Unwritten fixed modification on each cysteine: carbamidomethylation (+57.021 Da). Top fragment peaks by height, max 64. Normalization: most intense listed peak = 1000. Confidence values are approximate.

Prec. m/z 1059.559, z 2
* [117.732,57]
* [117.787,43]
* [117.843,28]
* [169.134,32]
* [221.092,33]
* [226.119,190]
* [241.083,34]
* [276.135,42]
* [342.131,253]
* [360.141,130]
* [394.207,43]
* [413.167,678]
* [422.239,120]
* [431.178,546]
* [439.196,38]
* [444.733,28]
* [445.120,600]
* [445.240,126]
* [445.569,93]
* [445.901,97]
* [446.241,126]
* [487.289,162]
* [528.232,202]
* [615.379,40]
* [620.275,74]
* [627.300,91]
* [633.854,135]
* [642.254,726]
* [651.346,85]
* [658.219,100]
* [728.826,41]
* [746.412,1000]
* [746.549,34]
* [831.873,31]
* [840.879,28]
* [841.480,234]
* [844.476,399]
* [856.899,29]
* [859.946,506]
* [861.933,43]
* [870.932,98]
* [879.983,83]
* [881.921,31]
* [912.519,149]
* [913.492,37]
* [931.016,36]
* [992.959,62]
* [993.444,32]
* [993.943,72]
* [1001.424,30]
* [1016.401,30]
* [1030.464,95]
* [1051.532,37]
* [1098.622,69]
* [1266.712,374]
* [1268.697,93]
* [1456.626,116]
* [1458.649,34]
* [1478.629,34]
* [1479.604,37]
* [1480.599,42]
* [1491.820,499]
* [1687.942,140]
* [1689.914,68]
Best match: [Acetyl]-SETAPVPQPASVAPEKPAATK (0.99)
Modified residues: acetylation on the N-terminus; Theoretical neutral mass: 2117.1004 Da; Backbone bonds with an ion: 10 of 20; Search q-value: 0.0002; Source protein: Histone H1.1 (H1-1, D4A3K5)
Peak identities:
226.119 internal-PQ
241.083 b2-H2O
342.131 b3-H2O
360.141 b3
394.207 internal-PQPA
413.167 b4-H2O
422.239 internal-PVPQ
431.178 b4
487.289 y5
528.232 b5
615.379 y6
627.300 b6
633.854 y13^2
746.412 y15^2
841.480 y8
844.476 y17^2
912.519 y9
1098.622 y11
1266.712 y13
1491.820 y15
1687.942 y17

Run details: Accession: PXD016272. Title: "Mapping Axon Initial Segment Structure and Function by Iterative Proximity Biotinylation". The analysed material came from Rattus norvegicus. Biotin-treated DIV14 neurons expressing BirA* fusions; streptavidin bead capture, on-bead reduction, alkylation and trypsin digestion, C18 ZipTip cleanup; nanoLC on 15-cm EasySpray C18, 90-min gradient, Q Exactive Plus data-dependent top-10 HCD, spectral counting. Recorded for this sample: strain: Sprague-Dawley; material: primary hippocampal neurons; extract: streptavidin pull-down of biotinylated proteins. The proteins had been digested by trypsin. Fragmented using HCD.